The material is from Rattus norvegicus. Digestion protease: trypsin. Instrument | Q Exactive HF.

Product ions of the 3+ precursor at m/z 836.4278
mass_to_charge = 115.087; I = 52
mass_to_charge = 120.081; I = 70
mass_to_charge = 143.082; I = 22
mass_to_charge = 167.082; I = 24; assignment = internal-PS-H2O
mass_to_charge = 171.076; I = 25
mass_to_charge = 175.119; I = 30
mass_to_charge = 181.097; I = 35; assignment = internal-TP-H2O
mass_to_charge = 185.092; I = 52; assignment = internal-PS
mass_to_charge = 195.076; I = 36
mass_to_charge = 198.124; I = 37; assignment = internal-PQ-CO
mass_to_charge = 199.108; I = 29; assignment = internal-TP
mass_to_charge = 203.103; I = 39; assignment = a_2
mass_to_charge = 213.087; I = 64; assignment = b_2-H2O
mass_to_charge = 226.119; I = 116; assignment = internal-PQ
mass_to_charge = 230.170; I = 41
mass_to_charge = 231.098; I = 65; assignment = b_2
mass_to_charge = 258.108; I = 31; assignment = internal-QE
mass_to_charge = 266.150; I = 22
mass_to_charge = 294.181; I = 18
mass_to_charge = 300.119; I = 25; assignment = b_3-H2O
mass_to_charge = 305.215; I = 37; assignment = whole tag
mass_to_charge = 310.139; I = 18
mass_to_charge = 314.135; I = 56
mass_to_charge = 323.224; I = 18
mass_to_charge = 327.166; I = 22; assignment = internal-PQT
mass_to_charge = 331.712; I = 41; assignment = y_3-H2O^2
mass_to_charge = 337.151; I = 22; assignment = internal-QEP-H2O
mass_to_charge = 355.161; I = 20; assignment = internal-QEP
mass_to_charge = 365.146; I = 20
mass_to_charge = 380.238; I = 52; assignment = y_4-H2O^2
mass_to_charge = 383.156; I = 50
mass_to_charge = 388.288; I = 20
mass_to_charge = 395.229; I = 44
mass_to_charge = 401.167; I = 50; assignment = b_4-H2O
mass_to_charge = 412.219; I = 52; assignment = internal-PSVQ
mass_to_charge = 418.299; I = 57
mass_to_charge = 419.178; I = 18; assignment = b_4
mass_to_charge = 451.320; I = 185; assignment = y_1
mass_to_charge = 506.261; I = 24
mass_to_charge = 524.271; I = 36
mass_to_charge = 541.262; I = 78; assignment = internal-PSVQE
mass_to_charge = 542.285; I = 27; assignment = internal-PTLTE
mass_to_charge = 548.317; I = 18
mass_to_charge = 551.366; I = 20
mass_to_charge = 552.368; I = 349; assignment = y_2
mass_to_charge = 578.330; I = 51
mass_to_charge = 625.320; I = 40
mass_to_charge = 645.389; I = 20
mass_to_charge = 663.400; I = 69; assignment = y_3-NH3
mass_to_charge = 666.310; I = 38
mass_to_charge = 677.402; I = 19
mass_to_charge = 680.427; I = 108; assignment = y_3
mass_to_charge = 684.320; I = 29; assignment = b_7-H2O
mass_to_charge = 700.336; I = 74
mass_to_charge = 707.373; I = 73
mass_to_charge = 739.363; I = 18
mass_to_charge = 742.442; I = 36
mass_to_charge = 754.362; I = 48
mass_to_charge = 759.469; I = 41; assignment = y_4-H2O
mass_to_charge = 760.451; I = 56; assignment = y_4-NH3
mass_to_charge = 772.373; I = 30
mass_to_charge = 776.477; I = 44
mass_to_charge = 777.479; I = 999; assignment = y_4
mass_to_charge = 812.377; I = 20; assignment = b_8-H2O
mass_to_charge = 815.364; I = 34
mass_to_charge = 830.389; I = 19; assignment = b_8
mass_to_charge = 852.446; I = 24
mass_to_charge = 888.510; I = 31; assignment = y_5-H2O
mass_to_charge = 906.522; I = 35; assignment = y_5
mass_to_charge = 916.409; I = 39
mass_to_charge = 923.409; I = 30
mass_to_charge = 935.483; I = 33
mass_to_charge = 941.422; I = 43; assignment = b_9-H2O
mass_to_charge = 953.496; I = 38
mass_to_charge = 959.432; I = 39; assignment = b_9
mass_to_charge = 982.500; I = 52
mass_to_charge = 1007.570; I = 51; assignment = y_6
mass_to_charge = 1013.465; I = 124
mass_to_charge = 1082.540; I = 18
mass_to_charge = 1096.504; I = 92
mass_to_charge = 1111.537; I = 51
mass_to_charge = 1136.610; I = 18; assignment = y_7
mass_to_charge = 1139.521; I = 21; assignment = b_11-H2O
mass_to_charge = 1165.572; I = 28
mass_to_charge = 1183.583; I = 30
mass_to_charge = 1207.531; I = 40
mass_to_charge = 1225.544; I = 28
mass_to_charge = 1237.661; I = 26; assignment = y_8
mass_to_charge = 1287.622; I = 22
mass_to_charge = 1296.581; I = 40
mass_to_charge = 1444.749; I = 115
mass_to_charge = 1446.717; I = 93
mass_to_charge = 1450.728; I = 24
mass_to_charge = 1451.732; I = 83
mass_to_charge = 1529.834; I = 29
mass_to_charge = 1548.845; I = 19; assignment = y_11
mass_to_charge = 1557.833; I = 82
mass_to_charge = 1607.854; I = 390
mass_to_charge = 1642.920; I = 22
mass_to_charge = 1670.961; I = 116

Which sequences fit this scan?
{"ETSTPSVQEPTLTETEPQTK[TMTpro]": "99%"}

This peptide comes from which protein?
Microtubule-associated protein 2 (Map2, P15146), residues 422 to 441.